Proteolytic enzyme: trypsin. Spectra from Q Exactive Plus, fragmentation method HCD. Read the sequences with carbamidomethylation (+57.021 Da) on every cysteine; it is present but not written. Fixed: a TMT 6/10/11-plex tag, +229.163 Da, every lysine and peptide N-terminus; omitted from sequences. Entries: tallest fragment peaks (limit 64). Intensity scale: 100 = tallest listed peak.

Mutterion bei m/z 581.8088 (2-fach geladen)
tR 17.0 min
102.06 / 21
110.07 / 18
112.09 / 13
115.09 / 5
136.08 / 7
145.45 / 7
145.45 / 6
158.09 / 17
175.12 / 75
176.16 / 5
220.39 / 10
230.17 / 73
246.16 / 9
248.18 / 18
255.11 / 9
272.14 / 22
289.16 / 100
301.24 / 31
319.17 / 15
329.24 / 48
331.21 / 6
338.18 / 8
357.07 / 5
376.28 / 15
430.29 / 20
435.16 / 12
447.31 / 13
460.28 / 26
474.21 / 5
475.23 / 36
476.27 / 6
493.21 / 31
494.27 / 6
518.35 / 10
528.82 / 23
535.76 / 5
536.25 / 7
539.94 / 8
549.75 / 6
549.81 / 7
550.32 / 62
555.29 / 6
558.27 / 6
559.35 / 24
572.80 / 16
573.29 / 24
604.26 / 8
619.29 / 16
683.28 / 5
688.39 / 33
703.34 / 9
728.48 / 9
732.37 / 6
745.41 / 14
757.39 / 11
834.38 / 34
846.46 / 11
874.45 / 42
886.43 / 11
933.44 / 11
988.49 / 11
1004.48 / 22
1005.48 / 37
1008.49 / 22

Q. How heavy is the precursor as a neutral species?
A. 1161.603 Da [(m/z − 1.00728) × 2].

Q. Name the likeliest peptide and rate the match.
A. VMVEGENR (high)

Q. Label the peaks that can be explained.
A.
immonium E 102.06
immonium R-17 112.09
y1-17 158.09
y1 175.12
intact tag 230.17
y2-17 272.14
y2 289.16
a1 301.24
b1 329.24
b2 460.28
y4 475.23
b3 559.35
precursor-18(2+) 572.80
precursor-17(2+) 573.29
y5 604.26
b4 688.39
y6 703.34
b5 745.41
y7 834.38
a6 846.46
b6 874.45
b7 988.49

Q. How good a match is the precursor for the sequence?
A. The error is +1.3 ppm, given a calculated m/z of 581.8080.

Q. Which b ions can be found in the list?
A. b1, b2, b3, b4, b5, b6 and b7.

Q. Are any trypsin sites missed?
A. No missed sites.

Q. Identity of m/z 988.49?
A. The peak at m/z 988.49 is assigned to b7, which represents the first 7 residues (VMVEGEN), charge 1+.